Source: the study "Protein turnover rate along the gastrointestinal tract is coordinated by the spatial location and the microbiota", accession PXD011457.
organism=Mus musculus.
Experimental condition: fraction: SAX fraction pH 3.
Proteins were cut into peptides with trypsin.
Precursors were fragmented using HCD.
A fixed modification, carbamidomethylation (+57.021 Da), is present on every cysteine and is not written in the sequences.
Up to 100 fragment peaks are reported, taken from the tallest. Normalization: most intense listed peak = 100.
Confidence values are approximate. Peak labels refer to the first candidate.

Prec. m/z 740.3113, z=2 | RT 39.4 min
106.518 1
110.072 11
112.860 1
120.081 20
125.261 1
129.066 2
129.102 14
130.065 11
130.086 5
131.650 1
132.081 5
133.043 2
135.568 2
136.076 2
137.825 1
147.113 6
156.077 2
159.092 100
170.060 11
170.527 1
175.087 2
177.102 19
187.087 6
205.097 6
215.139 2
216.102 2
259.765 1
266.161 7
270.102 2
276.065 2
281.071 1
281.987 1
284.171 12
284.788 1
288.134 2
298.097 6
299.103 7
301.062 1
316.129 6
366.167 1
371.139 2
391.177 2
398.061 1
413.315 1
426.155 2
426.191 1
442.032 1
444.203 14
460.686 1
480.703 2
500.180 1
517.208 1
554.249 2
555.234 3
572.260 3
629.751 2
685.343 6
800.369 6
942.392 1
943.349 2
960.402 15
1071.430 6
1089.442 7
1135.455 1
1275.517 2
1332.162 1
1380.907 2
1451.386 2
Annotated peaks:
immonium W: 159.09
immonium F: 120.08
a2: 177.10
y7: 960.40
y1-18: 129.10
y3: 444.20
y2: 284.17
immonium H: 110.07
y2-18: 266.16
y8: 1089.44
y6: 800.37
y8-18: 1071.43
internal-CH: 298.10
internal-WE: 316.13
y1: 147.11
b2: 205.10
b2-18: 187.09
y5: 685.34
y1-17: 130.09
y4-17: 555.23
y4: 572.26
internal-QCH: 426.16
b3: 391.18
internal-CD: 276.07
internal-WE-28: 288.13
y9-17^2+: 629.75
y4-18: 554.25
internal-CH-28: 270.10
immonium C(cam): 133.04
y7^2+: 480.70
y9: 1275.52
y3-18: 426.19
internal-CDIQ: 517.21
y7-18: 942.39
Proposed peptide: GFWECDIQCHK (confident, 99%)
Precursor mass error: +0.6 ppm
Matched intensity: 80%
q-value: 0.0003
Taxon: Mus musculus
Observed mass: 1478.608 Da
Stretches of unproven order: G1-F2